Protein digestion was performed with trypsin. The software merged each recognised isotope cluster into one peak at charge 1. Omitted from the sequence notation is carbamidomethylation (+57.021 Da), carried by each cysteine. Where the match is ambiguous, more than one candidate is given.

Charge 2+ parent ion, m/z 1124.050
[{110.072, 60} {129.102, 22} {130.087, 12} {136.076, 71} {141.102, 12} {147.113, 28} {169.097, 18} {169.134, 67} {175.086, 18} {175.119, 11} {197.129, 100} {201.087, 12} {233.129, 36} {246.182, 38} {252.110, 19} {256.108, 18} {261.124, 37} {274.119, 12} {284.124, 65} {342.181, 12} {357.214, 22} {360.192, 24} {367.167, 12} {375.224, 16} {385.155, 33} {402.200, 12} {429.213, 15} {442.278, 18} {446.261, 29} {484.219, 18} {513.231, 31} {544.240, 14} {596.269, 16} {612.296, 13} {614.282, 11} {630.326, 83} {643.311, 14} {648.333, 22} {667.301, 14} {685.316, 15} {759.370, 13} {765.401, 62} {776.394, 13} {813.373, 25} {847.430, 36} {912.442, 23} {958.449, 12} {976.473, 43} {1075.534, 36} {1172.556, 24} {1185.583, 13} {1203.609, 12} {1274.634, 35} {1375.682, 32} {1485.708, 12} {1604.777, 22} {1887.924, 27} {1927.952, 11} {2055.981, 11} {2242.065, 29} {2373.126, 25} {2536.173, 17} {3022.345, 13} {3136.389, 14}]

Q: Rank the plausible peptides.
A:
- VPYPADTQTAQVEAQW[+15.9949]AEVK (0.90)

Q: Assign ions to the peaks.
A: 129.10 is y1-H2O, 130.09 is y1-NH3, 136.08 is imm(Y), 141.10 is int(PA-CO), 147.11 is y1, 169.10 is int(PA), 169.13 is a2, 197.13 is b2, 201.09 is int(EA), 233.13 is int(PY-CO), 246.18 is y2, 261.12 is int(PY), 274.12 is int(W[+15.9949]A), 284.12 is int(PAD), 342.18 is b3-H2O, 357.21 is y3-H2O, 360.19 is b3, 375.22 is y3, 402.20 is int(TQTA), 429.21 is int(PYPA), 446.26 is y4, 513.23 is int(PADTQ), 544.24 is int(PYPAD), 614.28 is int(PADTQT), 630.33 is y5-H2O, 643.31 is b6, 648.33 is y5, 759.37 is y6-NH3, 776.39 is y6, 847.43 is y7, 976.47 is y8, 1075.53 is y9, 1172.56 is b11, 1185.58 is y10-H2O, 1203.61 is y10, 1274.63 is y11, 1375.68 is y12, 1604.78 is y14, 1887.92 is y17

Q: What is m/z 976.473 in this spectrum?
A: m/z 976.473 corresponds to y8, i.e. the last 8 residues (EAQWAEVK), charge 1+.